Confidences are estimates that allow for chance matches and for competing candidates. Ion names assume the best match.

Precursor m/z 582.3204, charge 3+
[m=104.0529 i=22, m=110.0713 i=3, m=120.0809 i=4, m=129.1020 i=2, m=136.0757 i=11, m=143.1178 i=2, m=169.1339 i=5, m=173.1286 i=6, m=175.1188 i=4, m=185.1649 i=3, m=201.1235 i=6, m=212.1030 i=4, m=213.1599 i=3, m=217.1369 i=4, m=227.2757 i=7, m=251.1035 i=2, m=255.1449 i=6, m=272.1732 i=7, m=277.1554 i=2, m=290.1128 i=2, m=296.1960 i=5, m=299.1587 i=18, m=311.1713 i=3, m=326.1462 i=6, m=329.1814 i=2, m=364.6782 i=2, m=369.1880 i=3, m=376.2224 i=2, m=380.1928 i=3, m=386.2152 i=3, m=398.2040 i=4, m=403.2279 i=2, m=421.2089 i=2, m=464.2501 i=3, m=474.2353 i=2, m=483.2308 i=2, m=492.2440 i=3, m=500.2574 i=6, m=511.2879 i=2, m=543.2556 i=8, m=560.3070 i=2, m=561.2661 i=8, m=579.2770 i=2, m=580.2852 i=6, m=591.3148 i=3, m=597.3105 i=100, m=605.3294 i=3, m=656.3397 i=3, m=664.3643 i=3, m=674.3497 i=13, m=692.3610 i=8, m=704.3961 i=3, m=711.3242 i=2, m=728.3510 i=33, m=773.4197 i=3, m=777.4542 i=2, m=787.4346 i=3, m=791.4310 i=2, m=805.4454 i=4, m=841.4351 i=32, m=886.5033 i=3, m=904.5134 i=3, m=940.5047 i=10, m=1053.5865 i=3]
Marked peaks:
- 175.1188: y1
- 272.1732: y2
- 386.2152: y3
- 500.2574: y4
- 597.3105: y5
- 299.1587: y5^2
- 728.3510: y6
- 364.6782: y6^2
- 841.4351: y7
- 940.5047: y8
- 1053.5865: y9
- 201.1235: b2
- 692.3610: b7
- 805.4454: b8
- 904.5134: b9
- 255.1449: y2-NH3
- 369.1880: y3-NH3
- 483.2308: y4-NH3
- 580.2852: y5-NH3
- 711.3242: y6-NH3
- 296.1960: b3-H2O
- 511.2879: b6-H2O
- 674.3497: b7-H2O
- 787.4346: b8-H2O
- 886.5033: b9-H2O
- 173.1286: a2
- 664.3643: a7
- 777.4542: a8
- 185.1649: int(LV-CO)
- 212.1030: int(PN)
- 213.1599: int(LV)
- 251.1035: int(SY)
- 277.1554: int(YL)
- 326.1462: int(PNN)
- 329.1814: int(SLAG)
- 376.2224: int(YLV)
- 421.2089: int(GSYL)
- 104.0529: immonium M
- 136.0757: immonium Y
Assignment: ISLAGSYLVLMPNNPR, 99%
Chemical formula: C78H129N21O22S | Precursor mass error: +3.0 ppm | Intensity explained: 80% | Backbone bonds with an ion: 10 of 15 | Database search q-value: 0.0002 | Cleavage: one end was not made by the enzyme | Order not fixed by the main ion series: I1-S2, L3-Y7

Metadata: The proteins had been digested by trypsin. Precursors were fragmented using HCD.